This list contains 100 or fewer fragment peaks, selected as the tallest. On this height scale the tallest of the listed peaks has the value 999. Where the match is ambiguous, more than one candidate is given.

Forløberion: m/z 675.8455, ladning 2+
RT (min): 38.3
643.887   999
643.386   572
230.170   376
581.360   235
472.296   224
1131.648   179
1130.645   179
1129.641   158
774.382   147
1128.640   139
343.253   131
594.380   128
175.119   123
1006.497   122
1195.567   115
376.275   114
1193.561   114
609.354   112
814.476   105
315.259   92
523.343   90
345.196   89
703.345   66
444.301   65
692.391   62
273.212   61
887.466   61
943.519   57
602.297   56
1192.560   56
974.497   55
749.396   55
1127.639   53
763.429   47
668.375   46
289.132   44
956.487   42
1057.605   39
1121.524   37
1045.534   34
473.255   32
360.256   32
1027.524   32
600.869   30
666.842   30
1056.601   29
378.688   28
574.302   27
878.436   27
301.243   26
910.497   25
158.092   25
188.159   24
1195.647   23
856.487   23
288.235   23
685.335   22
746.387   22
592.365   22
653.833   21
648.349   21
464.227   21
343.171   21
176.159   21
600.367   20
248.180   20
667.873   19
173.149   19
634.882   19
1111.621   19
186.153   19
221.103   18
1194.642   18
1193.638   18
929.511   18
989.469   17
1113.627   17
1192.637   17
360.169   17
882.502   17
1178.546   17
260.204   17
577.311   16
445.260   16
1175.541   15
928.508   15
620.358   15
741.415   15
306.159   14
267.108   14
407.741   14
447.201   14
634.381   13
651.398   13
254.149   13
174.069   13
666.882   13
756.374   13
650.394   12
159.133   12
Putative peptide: (+229.16)-DQETALSAMR
P(correct): 0.99
Elemental formula: C52[13C]4H96N15[15N]O20S
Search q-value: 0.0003
From protein: RE27227p (CstF64, Q86NL1)
Organism: Drosophila melanogaster
Precursor neutral mass: 1349.676 Da
Annotation:
158.092 y1-NH3
175.119 y1
230.170 tag ion
289.132 y2-NH3
306.159 y2
345.196 b1
360.169 y3-NH3
445.260 a2
447.201 y4-NH3
464.227 y4
473.255 b2
574.302 a3
577.311 y5
602.297 b3
648.349 y6
666.842 parent-H2O++
685.335 b4-H2O
703.345 b4
746.387 a5
749.396 y7
756.374 b5-H2O
774.382 b5
878.436 y8
887.466 b6
956.487 b7-H2O
974.497 b7
989.469 y9-NH3
1006.497 y9
1027.524 b8-H2O
1045.534 b8

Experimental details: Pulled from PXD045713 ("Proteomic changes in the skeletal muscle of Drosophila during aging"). Organism: Drosophila melanogaster. Sample conditions: run type: fraction series; strain: w1118; material: thorax (skeletal muscle), male; mixed conditions: age 1 week and 8 weeks; fraction: 3. Enzyme: trypsin. Mass spectrometer: Orbitrap Fusion. Fragmentation method: HCD.